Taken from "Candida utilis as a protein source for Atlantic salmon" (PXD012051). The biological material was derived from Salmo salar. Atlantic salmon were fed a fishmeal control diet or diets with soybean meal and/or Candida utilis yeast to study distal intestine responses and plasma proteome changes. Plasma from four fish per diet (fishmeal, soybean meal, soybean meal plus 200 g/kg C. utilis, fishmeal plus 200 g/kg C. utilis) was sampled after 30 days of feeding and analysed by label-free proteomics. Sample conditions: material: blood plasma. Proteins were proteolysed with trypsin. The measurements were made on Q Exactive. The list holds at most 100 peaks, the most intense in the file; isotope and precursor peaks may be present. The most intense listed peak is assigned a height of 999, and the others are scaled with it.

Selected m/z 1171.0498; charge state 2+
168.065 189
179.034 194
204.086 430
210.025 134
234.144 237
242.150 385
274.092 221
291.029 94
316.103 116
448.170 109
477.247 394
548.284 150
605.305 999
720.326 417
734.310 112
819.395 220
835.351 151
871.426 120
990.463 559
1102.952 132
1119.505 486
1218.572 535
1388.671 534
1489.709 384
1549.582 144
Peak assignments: 234.144 is y2, 477.247 is y4, 548.284 is y5, 605.305 is y6, 720.326 is y7, 819.395 is y8, 990.463 is y10, 1119.505 is y11, 1218.572 is y12, 1388.671 is y14, 1489.709 is y15, 242.150 is b2, 835.351 is b8-17
Peptide candidates:
- LQTSGSDYTGIVEGNVDGAGWSK - very high
PTMs: none; Theoretical neutral mass: 2340.0870 Da; Error: -0.8 ppm; Explained intensity: 73%; Cleavages seen: 12 of 22; Source protein: Uncharacterized protein (LOC106570873, A0ABM3CXL7); Species: Salmo salar; Precursor neutral mass: 2340.085 Da; Order not shown by the fragments: L1-Q2, T3-Y8, G10-I11, G14-N15, G20-W21, S22-K23